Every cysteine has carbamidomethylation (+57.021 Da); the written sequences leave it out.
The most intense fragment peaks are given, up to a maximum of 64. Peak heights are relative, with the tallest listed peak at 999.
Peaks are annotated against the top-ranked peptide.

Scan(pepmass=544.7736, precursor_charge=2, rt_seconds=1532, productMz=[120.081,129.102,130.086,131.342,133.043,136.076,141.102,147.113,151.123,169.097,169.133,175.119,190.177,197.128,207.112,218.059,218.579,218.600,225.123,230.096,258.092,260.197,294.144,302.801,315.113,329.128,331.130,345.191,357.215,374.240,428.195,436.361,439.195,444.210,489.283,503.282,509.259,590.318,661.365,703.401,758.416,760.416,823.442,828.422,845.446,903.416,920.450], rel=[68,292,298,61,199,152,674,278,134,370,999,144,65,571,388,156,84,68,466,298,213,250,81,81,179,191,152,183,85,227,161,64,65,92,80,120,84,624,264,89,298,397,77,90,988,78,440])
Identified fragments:
- y1-H2O, 129.102
- y1-NH3, 130.086
- immonium C(cam), 133.043
- a2, 141.102
- y1, 147.113
- b2, 169.097
- y2, 260.197
- internal PCG, 315.113
- b3, 329.128
- y3-NH3, 357.215
- y3, 374.240
- internal PCGL, 428.195
- internal LSEN, 444.210
- y4, 503.282
- y9++, 509.259
- y5, 590.318
- y6, 703.401
- y7, 760.416
- y8-NH3, 903.416
- y8, 920.450
Candidates:
1. APCGLSENIK (prob. 99%)
Chemical formula: C45H77N13O16S | Monoisotopic mass: 1087.5332 Da | Precursor error: -0.5 ppm | Explained intensity: 45% | Cleavages seen: 9 of 9 | From protein: Transglycosylase SLT domain-containing protein (PROFUN_10692, A0A2P6N9K4) | Measured neutral mass: 1087.533 Da | Residues whose order the peaks leave open: none

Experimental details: Species listed for the study: Lodderomyces parapsilosis and Planoprotostelium fungivorum. Sample conditions: material: amoeba trophozoite cytoplasmic granules; medium: 2 mM phosphate buffer with Candida parapsilosis as food; extract: 2% acetic acid extract of membrane pellet, 10 kDa concentrated. Cleavage enzyme: trypsin. What were the spectra measured on? Q Exactive HF.